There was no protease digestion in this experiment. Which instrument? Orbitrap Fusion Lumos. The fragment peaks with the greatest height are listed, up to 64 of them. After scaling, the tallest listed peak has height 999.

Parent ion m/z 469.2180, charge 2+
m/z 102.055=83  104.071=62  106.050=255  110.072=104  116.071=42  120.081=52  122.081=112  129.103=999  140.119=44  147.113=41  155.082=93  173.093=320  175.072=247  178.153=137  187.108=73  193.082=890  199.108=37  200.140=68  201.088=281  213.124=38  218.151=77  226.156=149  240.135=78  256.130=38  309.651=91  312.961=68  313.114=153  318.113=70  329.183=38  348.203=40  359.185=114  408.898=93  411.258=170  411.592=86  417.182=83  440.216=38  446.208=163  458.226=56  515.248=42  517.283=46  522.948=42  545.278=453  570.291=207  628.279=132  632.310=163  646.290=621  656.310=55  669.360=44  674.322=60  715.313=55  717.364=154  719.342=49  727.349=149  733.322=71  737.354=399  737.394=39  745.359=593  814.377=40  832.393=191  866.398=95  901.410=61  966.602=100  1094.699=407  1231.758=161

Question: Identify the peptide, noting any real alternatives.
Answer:
#1 AEKEGMVSS [confident]

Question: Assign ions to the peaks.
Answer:
- imm. E, 102.055
- y1, 106.050
- a2, 173.093
- y2-H2O, 175.072
- internal VS, 187.108
- y2, 193.082
- b2, 201.088
- internal EGM, 318.113
- b3, 329.183
- internal EGMV, 417.182
- b4-H2O, 440.216
- internal KEGM, 446.208
- b4, 458.226
- b5, 515.248
- b6-H2O, 628.279
- b6, 646.290
- a7, 717.364
- y7-H2O, 719.342
- b7-H2O, 727.349
- y7, 737.354
- b7, 745.359
- b8-H2O, 814.377
- b8, 832.393
- y8, 866.398